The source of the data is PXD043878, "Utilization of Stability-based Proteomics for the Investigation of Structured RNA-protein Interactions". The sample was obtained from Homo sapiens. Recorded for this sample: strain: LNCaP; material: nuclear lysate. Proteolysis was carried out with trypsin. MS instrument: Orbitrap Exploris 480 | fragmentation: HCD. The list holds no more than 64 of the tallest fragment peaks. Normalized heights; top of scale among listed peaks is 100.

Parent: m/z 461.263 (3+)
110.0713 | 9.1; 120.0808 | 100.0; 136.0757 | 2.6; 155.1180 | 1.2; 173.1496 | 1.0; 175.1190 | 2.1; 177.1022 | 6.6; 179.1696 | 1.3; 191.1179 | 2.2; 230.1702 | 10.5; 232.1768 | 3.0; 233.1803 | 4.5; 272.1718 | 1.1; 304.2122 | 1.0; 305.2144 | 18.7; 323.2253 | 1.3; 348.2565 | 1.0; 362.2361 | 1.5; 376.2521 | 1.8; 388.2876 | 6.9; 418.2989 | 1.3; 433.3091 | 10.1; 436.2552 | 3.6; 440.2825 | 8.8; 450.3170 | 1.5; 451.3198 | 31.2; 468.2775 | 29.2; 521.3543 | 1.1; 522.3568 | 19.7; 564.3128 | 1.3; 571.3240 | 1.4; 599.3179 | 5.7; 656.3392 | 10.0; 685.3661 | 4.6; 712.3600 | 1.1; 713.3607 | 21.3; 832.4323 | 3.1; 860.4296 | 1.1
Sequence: [TMTpro]-YMGGFAK[TMTpro] (confidence 99%)
PTMs: a TMTpro tag on the N-terminus and a TMTpro tag on K7
Chemical formula: C52[13C]14H102N10[15N]4O15S
Explained intensity: 80%
Bond coverage: 6 of 6
Fragment annotation:
110.0713 | 9.1 [unknown]; 120.0808 | 100.0 [immonium F]; 136.0757 | 2.6 [immonium Y]; 155.1180 | 1.2 [unknown]; 173.1496 | 1.0 [unknown]; 175.1190 | 2.1 [unknown]; 177.1022 | 6.6 [unknown]; 179.1696 | 1.3 [unknown]; 191.1179 | 2.2 [unknown]; 230.1702 | 10.5 [unknown]; 232.1768 | 3.0 [unknown]; 233.1803 | 4.5 [unknown]; 272.1718 | 1.1 [unknown]; 304.2122 | 1.0 [unknown]; 305.2144 | 18.7 [intact tag]; 323.2253 | 1.3 [unknown]; 348.2565 | 1.0 [unknown]; 362.2361 | 1.5 [unknown]; 376.2521 | 1.8 [unknown]; 388.2876 | 6.9 [unknown]; 418.2989 | 1.3 [unknown]; 433.3091 | 10.1 [y_1-H2O]; 436.2552 | 3.6 [unknown]; 440.2825 | 8.8 [a_1]; 450.3170 | 1.5 [unknown]; 451.3198 | 31.2 [y_1]; 468.2775 | 29.2 [b_1]; 521.3543 | 1.1 [unknown]; 522.3568 | 19.7 [y_2]; 564.3128 | 1.3 [unknown]; 571.3240 | 1.4 [a_2]; 599.3179 | 5.7 [b_2]; 656.3392 | 10.0 [b_3]; 685.3661 | 4.6 [a_4]; 712.3600 | 1.1 [unknown]; 713.3607 | 21.3 [b_4]; 832.4323 | 3.1 [a_5]; 860.4296 | 1.1 [b_5]